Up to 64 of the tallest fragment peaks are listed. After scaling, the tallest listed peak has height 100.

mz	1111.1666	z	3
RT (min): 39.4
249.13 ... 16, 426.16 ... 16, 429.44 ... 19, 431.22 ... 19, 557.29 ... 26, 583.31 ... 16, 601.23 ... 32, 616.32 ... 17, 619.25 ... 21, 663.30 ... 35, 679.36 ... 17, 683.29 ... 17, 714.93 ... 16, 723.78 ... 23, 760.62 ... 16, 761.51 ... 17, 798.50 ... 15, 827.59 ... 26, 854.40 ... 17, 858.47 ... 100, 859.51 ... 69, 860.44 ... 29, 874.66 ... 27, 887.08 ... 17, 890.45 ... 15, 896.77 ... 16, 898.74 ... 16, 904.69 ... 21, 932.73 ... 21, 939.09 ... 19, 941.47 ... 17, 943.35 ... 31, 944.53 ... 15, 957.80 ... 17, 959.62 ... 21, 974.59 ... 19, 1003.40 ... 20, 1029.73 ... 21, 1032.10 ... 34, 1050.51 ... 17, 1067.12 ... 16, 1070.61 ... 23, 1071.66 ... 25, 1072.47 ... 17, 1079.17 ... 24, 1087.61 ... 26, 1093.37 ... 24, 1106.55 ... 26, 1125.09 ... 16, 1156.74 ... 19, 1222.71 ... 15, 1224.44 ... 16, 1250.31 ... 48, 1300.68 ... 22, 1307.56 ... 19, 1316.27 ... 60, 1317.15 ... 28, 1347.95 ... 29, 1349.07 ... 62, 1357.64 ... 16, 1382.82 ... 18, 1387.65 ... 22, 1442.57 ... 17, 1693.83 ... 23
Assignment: EFGDTSPVGMTFGELASM[Oxidation]TGGGVQTPGFMGHGR (prob. 85%)
Elemental formula: C142H215N39O48S3 | Monoisotopic mass: 3330.4744 Da | Intensity explained: 38% | Cleavages seen: 13 of 32 | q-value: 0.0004
Peaks accounted for:
858.47  y8
859.51  y8 M+1
1250.31  y25^2
1032.10  y21^2
1087.61  y10
557.29  y5
1070.61  y10-17
1300.68  y13
619.25  b6-18
959.62  y9
1003.40  b10-18 or y20^2
939.09  y19^2
431.22  b4-18
1382.82  y28-18^2
761.51  y7
941.47  y9-18
1442.57  y29^2
679.36  y14^2
249.13  a2
1357.64  y14
426.16  y4
890.45  b9

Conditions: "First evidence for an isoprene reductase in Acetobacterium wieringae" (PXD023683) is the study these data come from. Recorded for this sample: organism: enrichment culture (Acetobacterium wieringae and Comamonas sp.); material: cells; medium: H2/bicarbonate minimal medium; treatment: no isoprene; time: 10 days. Protein digestion was performed with trypsin. MS/MS on Orbitrap Fusion Lumos, fragmentation by HCD. Fragment masses are of low resolution, good to about 0.5 m/z.